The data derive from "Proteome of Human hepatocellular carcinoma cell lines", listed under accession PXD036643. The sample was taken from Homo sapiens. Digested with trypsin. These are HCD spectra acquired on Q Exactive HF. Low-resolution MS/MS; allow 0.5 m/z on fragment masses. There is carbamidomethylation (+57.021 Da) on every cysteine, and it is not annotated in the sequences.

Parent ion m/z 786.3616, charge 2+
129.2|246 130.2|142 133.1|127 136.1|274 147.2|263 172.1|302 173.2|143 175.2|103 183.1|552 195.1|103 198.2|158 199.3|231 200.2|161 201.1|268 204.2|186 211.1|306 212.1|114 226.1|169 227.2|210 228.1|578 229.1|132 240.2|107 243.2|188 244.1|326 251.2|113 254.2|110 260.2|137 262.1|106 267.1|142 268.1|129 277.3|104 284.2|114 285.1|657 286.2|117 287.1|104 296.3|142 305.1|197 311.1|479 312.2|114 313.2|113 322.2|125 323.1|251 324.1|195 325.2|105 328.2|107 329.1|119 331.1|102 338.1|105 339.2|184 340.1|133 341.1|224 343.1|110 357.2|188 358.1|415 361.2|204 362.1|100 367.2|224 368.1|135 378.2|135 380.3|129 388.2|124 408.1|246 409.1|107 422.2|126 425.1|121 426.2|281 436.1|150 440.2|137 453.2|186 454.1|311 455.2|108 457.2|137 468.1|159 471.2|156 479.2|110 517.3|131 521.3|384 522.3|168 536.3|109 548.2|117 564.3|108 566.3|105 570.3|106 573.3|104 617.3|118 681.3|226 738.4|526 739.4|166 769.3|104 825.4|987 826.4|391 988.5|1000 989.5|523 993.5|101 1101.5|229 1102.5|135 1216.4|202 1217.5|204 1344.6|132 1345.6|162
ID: LNGADIYSGCCTLK [confident, 99%]
Formula: C65H106N18O23S2; Calculated monoisotopic mass: 1570.7120 Da; Explained intensity: 44%; Bond coverage: 12 of 13; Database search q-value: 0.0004; Protein match: Heterogeneous nuclear ribonucleoprotein L (HNRNPL, P14866); Observed mass: 1570.709 Da; Order not fixed by the main ion series: L1-N2
Annotation: 988.5 -> y8, 825.4 -> y7, 285.1 -> b3, 228.1 -> b2, 738.4 -> y6, 989.5 -> y8 iso1, 826.4 -> y7 iso1, 521.3 -> y4, 454.1 -> b5-NH3, 211.1 -> b2-NH3, 136.1 -> imm(Y), 147.2 -> y1, 1101.5 -> y9, 681.3 -> y5, 361.2 -> y3, 1216.4 -> y10, 243.2 -> y2-NH3, 453.2 -> b5-H2O, 339.2 -> b4-NH3, 522.3 -> y4 iso1, 739.4 -> y6 iso1, 471.2 -> b5, 267.1 -> b3-H2O, 260.2 -> y2, 1102.5 -> y9 iso1, 1344.6 -> y12, 455.2 -> b5-NH3 iso1, 328.2 -> a4, 338.1 -> b4-H2O, 566.3 -> b6-H2O